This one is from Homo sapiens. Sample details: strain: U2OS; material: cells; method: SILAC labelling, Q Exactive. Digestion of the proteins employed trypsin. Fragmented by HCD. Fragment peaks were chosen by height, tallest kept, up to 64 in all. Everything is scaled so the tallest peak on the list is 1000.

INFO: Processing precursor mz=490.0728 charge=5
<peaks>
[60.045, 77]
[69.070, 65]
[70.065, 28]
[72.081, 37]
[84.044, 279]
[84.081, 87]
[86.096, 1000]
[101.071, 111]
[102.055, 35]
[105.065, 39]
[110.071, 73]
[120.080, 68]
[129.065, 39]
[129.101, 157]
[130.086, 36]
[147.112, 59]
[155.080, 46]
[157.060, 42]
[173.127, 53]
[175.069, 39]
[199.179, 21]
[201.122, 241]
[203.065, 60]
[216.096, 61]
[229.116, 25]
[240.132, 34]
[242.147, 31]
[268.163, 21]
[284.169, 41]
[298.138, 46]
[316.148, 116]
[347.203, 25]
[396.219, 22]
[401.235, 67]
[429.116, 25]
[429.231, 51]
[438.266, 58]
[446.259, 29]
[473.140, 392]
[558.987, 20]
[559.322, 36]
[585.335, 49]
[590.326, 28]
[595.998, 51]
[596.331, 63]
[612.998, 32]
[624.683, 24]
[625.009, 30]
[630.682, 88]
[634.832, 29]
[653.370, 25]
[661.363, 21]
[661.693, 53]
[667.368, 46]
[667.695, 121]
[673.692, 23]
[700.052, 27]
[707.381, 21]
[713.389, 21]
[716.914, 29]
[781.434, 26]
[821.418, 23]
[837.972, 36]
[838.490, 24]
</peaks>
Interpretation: ISDIQSQLEKLIEKNYFLHK
Certainty: 0.99
Elemental formula: C112H180N28O33
Cleavages seen: 11 of 19
Stretches of unproven order: I1-S2, S6-Q7, K10-K14, Y16-L18
Explained peaks: 60.045 -> imm(S) | 84.044 -> imm(E-H2O) | 84.081 -> imm(K-NH3) | 86.096 -> imm(L/I) | 101.071 -> imm(Q) | 102.055 -> imm(E) | 110.071 -> imm(H) | 120.080 -> imm(F) | 129.101 -> y1-H2O | 130.086 -> y1-NH3 | 147.112 -> y1 | 173.127 -> a2 | 175.069 -> int(SD-CO) | 201.122 -> b2 | 203.065 -> int(SD) | 216.096 -> int(QS) | 229.116 -> int(DI) | 242.147 -> int(IQ) | 284.169 -> y2 | 298.138 -> b3-H2O | 316.148 -> b3 | 401.235 -> a4 | 429.231 -> b4 | 558.987 -> y13 3+ | 559.322 -> y13 3+ isotope | 630.682 -> y15 3+ | 707.381 -> y5 | 716.914 -> y11 2+ | 781.434 -> y12 2+ | 821.418 -> y6 | 837.972 -> y13 2+